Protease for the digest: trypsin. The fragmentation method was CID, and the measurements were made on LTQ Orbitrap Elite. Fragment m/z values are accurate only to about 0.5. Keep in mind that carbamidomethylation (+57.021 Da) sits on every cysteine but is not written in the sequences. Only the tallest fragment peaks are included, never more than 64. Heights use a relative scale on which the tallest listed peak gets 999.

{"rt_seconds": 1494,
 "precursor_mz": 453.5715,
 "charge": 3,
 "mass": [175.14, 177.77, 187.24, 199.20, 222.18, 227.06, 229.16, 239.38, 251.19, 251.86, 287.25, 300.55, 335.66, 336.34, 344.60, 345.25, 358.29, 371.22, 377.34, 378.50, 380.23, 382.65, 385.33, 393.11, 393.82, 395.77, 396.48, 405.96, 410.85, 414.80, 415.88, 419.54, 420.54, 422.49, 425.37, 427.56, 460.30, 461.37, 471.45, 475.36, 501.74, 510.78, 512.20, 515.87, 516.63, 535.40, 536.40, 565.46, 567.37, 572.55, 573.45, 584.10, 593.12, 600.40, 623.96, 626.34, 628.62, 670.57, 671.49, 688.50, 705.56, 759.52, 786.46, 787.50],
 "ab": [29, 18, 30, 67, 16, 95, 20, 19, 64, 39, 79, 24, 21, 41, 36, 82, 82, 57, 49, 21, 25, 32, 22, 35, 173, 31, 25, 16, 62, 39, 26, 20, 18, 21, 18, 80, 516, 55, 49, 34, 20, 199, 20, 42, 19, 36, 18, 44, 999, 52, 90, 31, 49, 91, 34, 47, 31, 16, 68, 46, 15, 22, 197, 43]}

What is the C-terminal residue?
Arginine (R)

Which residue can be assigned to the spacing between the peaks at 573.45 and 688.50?
Gap: 115.05 | Match: aspartate (D) | Residue mass: 115.03

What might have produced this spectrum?
1. IEMTPVDGLDLR (95%)

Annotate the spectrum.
{"175.14": "y1 +R", "573.45": "y5", "688.50": "y6 +D", "475.36": "b4", "671.49": "b6 +PV", "786.46": "b7 +D", "393.82": "b7^2"}

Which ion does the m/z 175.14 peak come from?
m/z 175.14 is due to y1, that is, the last residue (R), charge 1+.